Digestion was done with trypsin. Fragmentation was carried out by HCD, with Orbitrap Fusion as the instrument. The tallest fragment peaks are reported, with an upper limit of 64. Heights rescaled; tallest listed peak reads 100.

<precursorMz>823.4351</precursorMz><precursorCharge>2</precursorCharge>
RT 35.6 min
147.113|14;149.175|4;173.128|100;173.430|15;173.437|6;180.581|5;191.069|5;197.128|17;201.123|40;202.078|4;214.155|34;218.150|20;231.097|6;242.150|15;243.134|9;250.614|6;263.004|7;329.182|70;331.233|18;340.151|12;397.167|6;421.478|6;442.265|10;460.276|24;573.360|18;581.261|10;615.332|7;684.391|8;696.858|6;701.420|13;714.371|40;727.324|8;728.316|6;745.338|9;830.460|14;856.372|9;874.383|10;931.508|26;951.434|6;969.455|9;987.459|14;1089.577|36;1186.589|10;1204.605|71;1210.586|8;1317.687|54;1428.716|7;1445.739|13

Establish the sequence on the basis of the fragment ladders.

Neutral mass 1644.856 Da (precursor m/z 823.4351, 2+).

y ions in order from the C-terminus, measured from water plus a proton (19.018):
y1 147.113: +128.095 = K
y2 218.150: +71.037 = A
y3 331.233: +113.083 = L/I
y4 460.276: +129.043 = E
y5 573.360: +113.084 = L/I
y6 701.420: +128.060 = Q
y7 830.460: +129.040 = E
y8 931.508: +101.048 = T
y10 1089.577: +158.069 = maybe A + S, or G + T; order not shown
y11 1204.605: +115.028 = D
y12 1317.687: +113.082 = L/I
y13 1445.739: +128.052 = Q
Intact peptide (MH+) less the final y ion: 200.12 = maybe L/I + S, or T + V; order not shown

Starting from a proton (1.007), the b series reads from the N-terminus:
b2 201.123: +200.116 = maybe L/I + S, or T + V; order not shown
b3 329.182: +128.059 = Q
b4 442.265: +113.083 = L/I
b ion 1186.589: +744.324 = a gap, not read here
b ion 1428.716: +242.127 = maybe E + L/I, or K + N; order not shown
What remains between the final b ion and the whole peptide (MH+, less water)? 199.14 = maybe A + K; order not shown

Together the steps give [200.116 Da]QLD[158.069 Da]TEQLELAK, with each open stretch written as its mass. I and L are not distinguished.

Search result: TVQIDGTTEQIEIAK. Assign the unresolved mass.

The gap of 200.116 is TV, calculated 200.116.
The gap of 158.069 is GT, calculated 158.069.
Whole peptide: calculated 1644.857 Da, measured 1644.856.

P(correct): 99%
Marked peaks:
147.113  y(1) +K
218.150  y(2) +A
331.233  y(3) +I
460.276  y(4) +E
573.360  y(5) +I
701.420  y(6) +Q
830.460  y(7) +E
931.508  y(8) +T
1089.577  y(10) +GT
1204.605  y(11) +D
1317.687  y(12) +I
1445.739  y(13) +Q
201.123  b(2) +TV
329.182  b(3) +Q
442.265  b(4) +I
1186.589  b(11)
1428.716  b(13) +EI
684.391  y(6)-NH3
714.371  y(13)-H2O++
173.128  a(2)
214.155  int QI-CO
231.097  int TE
242.150  int QI
243.134  int IE